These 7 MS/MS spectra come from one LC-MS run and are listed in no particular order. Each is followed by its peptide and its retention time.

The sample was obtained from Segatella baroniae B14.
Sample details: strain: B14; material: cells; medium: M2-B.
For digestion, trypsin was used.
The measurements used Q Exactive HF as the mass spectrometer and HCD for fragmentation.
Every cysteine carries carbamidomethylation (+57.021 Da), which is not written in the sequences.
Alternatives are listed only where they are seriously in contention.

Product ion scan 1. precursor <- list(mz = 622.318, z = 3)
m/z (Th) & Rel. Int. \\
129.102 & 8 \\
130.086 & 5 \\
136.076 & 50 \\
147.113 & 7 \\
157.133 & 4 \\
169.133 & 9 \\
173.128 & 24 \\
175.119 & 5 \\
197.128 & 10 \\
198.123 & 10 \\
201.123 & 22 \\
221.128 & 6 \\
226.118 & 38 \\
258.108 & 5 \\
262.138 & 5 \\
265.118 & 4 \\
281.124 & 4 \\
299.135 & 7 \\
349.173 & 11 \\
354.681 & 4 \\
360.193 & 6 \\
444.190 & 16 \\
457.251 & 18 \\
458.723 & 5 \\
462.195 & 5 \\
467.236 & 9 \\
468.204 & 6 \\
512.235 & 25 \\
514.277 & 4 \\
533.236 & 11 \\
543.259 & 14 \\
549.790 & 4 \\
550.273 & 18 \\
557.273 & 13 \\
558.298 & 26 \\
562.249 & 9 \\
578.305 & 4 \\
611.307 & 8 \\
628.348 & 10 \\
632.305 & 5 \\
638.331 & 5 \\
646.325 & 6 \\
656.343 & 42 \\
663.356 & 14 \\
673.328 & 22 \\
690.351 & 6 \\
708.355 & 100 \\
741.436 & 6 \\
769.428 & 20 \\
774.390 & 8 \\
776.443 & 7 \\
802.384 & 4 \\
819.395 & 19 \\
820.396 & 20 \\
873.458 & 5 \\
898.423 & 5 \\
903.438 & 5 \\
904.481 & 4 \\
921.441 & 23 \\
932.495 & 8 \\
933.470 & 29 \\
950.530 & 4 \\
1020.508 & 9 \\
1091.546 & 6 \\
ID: LPSMQVLYPQPVYSDK
Confidence in the match: confident
Lower-ranked matches: none found
Annotated peaks: 708.355: y6, 136.076: immonium Y, 656.343: b6, 226.118: internal PQ, 933.470: y8, 512.235: y4, 820.396: y7-NH3 isotope, 769.428: b7, 819.395: y7-NH3, 444.190: internal PSMQ, 543.259: internal PSMQV, 557.273: b5, 349.173: y3, 628.348: a6, 197.128: internal PV, 198.123: internal PQ-CO, 562.249: internal PVYSD, 467.236: y8^2+, 169.133: internal PV-CO, 129.102: y1-H2O, 932.495: b8, 611.307: y5, 147.113: y1, 690.351: y6-H2O, 360.193: internal PVY, 646.325: y11-NH3^2+, 741.436: a7, 458.723: y8-NH3^2+, 262.138: y2, 638.331: b6-H2O, 130.086: y1-NH3, 354.681: y6^2+
RT (min): 69.3

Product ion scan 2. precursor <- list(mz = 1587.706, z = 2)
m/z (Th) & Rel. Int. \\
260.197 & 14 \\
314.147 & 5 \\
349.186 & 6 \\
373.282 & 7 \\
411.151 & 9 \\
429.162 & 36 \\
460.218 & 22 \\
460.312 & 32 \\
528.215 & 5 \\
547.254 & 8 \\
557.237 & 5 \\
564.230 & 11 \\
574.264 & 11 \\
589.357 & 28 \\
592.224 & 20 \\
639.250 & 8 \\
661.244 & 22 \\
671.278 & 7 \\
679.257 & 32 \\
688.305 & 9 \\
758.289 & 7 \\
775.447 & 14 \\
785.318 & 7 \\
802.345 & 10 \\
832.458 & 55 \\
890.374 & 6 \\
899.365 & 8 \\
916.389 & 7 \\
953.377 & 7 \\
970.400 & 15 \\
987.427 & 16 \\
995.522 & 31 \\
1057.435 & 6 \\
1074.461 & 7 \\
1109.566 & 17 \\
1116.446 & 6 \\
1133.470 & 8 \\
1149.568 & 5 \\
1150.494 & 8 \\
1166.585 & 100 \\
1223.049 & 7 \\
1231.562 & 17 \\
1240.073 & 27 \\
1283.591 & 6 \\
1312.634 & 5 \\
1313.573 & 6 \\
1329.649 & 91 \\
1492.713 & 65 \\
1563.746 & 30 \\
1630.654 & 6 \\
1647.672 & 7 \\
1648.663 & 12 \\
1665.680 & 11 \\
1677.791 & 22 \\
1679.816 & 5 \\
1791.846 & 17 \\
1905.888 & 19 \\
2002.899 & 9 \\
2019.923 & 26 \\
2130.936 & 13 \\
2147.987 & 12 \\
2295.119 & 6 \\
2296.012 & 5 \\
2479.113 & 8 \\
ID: QTTDYSPSFQNNNNAYYGNYGWESILK
Confidence in the match: confident
Lower-ranked matches: none found
Annotated peaks: 1166.585: y10, 1329.649: y11, 1492.713: y12, 832.458: y7, 429.162: b4-NH3, 460.312: y4, 679.257: b6-NH3, 995.522: y8, 1563.746: y13, 589.357: y5, 1240.073: y21^2+, 2019.923: y17, 1677.791: y14, 460.218: internal PSFQ, 592.224: b5-NH3, 1905.888: y16, 1231.562: y21-NH3^2+, 1109.566: y9, 1791.846: y15, 260.197: y2, 2130.936: y18-NH3, 2147.987: y18, 574.264: internal PSFQN, 1665.680: b15-NH3, 688.305: internal PSFQNN, 2002.899: y17-NH3, 2479.113: y21, 373.282: y3, 1283.591: y22^2+, 1312.634: y11-NH3, 1149.568: y10-NH3
RT (min): 81.4

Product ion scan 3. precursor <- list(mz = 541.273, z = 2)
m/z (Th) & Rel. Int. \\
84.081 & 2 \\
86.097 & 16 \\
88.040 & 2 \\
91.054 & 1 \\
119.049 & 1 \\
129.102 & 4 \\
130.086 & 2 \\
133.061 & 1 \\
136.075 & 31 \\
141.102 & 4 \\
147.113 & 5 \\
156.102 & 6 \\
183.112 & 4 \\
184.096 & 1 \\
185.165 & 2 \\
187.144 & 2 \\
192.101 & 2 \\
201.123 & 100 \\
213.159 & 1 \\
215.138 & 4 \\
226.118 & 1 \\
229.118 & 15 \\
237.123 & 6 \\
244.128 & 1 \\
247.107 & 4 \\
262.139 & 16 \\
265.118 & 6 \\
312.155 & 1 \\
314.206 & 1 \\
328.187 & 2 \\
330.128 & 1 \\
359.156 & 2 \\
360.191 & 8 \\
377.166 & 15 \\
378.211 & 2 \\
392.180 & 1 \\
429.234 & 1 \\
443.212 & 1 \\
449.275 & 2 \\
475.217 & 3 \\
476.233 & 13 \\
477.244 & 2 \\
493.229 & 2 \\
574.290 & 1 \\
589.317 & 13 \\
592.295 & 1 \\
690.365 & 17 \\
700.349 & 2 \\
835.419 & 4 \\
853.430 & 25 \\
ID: DIYTLVDDK
Confidence in the match: confident
Lower-ranked matches: none found
Annotated peaks: 201.123: a2, 136.075: immonium Y, 853.430: y7, 690.365: y6, 86.097: immonium L/I, 262.139: y2, 377.166: y3, 229.118: b2, 589.317: y5, 476.233: y4, 237.123: internal YT-CO, 265.118: internal YT, 147.113: y1, 247.107: internal YT-H2O, 215.138: internal TL, 129.102: y1-H2O, 835.419: y7-H2O, 475.217: b4-H2O, 187.144: internal TL-CO, 84.081: immonium K-NH3, 88.040: a1, 130.086: y1-NH3, 328.187: internal LVD, 185.165: internal LV-CO, 493.229: b4, 359.156: y3-H2O, 392.180: b3, 443.212: internal LVDD, 330.128: internal VDD, 244.128: y2-H2O, 429.234: internal TLVD, 213.159: internal LV, 314.206: internal TLV
RT (min): 60.1

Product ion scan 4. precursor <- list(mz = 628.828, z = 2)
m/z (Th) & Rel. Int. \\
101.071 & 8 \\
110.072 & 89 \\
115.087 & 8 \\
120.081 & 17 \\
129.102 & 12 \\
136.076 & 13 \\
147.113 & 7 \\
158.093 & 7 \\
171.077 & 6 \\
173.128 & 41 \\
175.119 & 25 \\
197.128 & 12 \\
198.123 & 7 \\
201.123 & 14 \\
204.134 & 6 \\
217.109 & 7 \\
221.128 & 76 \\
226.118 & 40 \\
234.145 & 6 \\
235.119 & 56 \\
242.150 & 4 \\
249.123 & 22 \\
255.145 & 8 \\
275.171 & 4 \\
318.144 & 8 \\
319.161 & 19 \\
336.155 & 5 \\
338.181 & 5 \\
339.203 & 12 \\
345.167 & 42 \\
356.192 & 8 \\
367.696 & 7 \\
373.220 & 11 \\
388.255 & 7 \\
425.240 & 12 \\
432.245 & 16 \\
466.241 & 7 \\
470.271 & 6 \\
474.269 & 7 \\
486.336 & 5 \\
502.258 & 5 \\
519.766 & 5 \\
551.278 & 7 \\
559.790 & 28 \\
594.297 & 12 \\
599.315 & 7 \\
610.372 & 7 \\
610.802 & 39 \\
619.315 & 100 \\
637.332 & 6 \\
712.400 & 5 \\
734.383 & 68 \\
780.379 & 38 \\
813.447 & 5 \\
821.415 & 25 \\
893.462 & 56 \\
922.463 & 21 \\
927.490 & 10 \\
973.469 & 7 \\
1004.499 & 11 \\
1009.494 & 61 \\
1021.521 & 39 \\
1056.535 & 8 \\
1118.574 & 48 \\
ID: SLENTIEHVSK
Confidence in the match: confident
Lower-ranked matches: none found
Annotated peaks: 110.072: immonium H, 173.128: a2, 201.123: b2, 129.102: y1-H2O, 927.490: y8, 1056.535: y9, 599.315: y5, 147.113: y1, 234.145: y2, 470.271: y4, 712.400: y6, 813.447: y7, 519.766: y9-H2O^2+
Likely also present: TFSTSPYTPTR/2 at m/z 629.31, with 175.119: y1, 249.123: b2, 336.155: b3, 373.220: y3, 474.269: y4, 637.332: y5, 734.383: y6, 821.415: y7, 922.463: y8, 1009.494: y9
RT (min): 46.2

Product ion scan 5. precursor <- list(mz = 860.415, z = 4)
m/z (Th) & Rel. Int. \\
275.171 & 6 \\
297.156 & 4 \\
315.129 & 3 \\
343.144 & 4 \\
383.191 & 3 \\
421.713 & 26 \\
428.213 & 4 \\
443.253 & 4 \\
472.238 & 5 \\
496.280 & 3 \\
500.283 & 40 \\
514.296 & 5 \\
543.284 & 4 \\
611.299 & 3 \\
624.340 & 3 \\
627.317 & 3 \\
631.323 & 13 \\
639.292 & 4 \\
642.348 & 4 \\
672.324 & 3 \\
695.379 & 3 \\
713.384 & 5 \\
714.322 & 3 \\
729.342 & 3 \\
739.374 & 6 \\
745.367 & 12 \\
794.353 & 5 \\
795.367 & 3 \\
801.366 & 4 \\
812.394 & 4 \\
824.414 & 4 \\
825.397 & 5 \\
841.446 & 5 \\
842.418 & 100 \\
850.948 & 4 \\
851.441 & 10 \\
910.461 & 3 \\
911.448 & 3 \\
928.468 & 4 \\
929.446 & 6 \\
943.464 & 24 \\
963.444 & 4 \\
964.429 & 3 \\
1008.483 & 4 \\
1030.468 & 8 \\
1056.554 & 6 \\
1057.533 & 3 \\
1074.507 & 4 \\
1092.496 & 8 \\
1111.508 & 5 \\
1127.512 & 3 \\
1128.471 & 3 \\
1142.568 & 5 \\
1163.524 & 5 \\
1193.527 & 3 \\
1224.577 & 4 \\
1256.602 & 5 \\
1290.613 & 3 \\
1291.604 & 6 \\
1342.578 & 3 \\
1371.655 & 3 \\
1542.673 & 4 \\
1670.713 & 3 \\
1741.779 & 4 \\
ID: TILDAQAQSYEAYQEEKVDAELTPNMPQAGK
Confidence in the match: confident
Lower-ranked matches: none found
Annotated peaks: 842.418: y8, 500.283: y5, 421.713: y8^2+, 943.464: y9, 631.323: y6, 745.367: y7, 275.171: y3, 1291.604: b12, 1056.554: y10, 713.384: b7, 825.397: y8-NH3, 472.238: y9^2+, 514.296: b5, 841.446: b8, 639.292: internal PNMPQA, 1074.507: y19^2+, 824.414: b8-NH3, 443.253: b4, 297.156: internal PQA, 928.468: b9, 642.348: b6, 428.213: internal LDAQ, 343.144: internal PNM, 496.280: b5-H2O, 1290.613: b23-NH3^2+, 910.461: b9-H2O, 695.379: b7-H2O, 624.340: b6-H2O, 1127.512: b20^2+, 315.129: internal DAQ, 1371.655: y13, 911.448: b9-NH3
RT (min): 67.7

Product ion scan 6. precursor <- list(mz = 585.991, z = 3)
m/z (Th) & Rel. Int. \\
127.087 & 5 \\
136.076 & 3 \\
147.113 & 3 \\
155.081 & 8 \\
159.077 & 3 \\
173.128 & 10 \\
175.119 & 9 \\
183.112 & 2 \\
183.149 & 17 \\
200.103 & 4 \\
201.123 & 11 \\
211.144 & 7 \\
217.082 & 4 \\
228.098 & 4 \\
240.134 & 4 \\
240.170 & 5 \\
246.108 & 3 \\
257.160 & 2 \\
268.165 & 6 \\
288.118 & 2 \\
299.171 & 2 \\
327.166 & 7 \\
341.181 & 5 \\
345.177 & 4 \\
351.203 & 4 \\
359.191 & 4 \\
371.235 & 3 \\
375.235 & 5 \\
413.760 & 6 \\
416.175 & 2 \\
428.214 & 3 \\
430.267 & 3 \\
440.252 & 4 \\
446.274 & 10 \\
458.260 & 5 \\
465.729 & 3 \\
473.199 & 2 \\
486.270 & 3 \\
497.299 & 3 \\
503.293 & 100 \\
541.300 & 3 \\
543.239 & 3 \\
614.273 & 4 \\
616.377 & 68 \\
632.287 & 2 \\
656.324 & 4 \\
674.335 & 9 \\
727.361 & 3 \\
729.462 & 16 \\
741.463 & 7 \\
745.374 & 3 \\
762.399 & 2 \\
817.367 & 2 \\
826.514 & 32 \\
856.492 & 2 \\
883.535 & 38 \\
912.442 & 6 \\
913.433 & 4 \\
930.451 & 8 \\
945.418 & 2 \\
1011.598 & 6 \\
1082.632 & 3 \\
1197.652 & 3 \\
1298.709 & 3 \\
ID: ISGTVTDAQGPIIGATVR
Confidence in the match: confident
Lower-ranked matches: none found
Annotated peaks: 503.293: y5, 616.377: y6, 883.535: y9, 826.514: y8, 183.149: internal PI-CO, 729.462: y7, 201.123: b2, 446.274: y4, 173.128: a2, 175.119: y1, 674.335: b7, 930.451: b10, 155.081: internal GP, 211.144: internal PI, 912.442: b10-H2O, 413.760: y8^2+, 1011.598: y10, 268.165: internal GPI, 127.087: internal GP-CO, 341.181: b4-H2O, 458.260: b5, 375.235: y3, 656.324: b7-H2O, 228.098: internal SGT-H2O, 440.252: b5-H2O, 345.177: internal SGTV, 359.191: b4, 913.433: b10-NH3, 217.082: internal TD, 200.103: internal AQ, 240.134: b3-H2O, 727.361: b8-H2O, 745.374: b8, 246.108: internal SGT, 1082.632: y11, 497.299: y10-H2O^2+, 430.267: a5, 1298.709: y13, 1197.652: y12, 159.077: internal GT, 486.270: y5-NH3, 541.300: b6-H2O, 257.160: y2-NH3, 416.175: internal TDAQ, 183.112: b2-H2O, 288.118: internal TDA
RT (min): 57.2

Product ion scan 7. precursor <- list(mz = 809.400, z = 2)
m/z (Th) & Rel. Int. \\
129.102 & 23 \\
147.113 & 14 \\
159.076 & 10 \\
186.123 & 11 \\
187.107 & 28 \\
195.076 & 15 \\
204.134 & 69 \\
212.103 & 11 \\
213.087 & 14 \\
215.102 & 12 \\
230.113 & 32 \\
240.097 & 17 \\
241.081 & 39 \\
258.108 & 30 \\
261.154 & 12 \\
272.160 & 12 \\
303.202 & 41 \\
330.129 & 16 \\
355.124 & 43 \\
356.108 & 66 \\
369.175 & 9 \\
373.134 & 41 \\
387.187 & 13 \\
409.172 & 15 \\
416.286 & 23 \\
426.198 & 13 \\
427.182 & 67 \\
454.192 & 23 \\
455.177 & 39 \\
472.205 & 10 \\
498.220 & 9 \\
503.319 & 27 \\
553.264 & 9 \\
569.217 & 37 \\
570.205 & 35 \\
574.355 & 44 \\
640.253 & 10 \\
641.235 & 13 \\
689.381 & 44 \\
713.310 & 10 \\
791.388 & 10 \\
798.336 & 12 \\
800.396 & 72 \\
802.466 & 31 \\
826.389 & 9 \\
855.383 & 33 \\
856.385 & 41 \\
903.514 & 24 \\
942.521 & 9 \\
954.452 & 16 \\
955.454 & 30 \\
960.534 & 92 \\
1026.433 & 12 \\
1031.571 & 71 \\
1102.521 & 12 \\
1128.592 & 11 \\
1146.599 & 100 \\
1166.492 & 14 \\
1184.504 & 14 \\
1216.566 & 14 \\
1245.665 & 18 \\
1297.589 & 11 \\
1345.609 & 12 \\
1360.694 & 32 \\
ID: QEDVDAGTIDASLVGK
Confidence in the match: confident
Lower-ranked matches: none found
Annotated peaks: 1146.599: y12, 960.534: y10, 800.396: p-H2O^2+, 1031.571: y11, 204.134: y2, 356.108: b3-NH3, 689.381: y7, 574.355: y6, 355.124: b3-H2O, 303.202: y3, 373.134: b3, 455.177: b4-NH3, 241.081: b2-NH3, 569.217: b5-H2O, 570.205: b5-NH3, 1360.694: y14, 230.113: a2, 802.466: y8, 258.108: b2, 187.107: y2-NH3, 503.319: y5, 903.514: y9, 454.192: b4-H2O, 129.102: y1-H2O, 416.286: y4, 1245.665: y13, 240.097: b2-H2O, 330.129: internal DVD, 147.113: y1, 1184.504: b12-H2O, 387.187: internal GTID, 641.235: b6-NH3, 215.102: internal DV, 1026.433: b10-H2O, 1128.592: y12-H2O, 186.123: y2-H2O, 1297.589: b13-H2O, 472.205: b4, 640.253: b6-H2O, 942.521: y10-H2O
Likely also present: SAIENFVGSSAYENK/2 at m/z 808.38, with 159.076: b2, 261.154: y2, 272.160: b3, 553.264: y4, 855.383: y8, 954.452: y9
RT (min): 57.1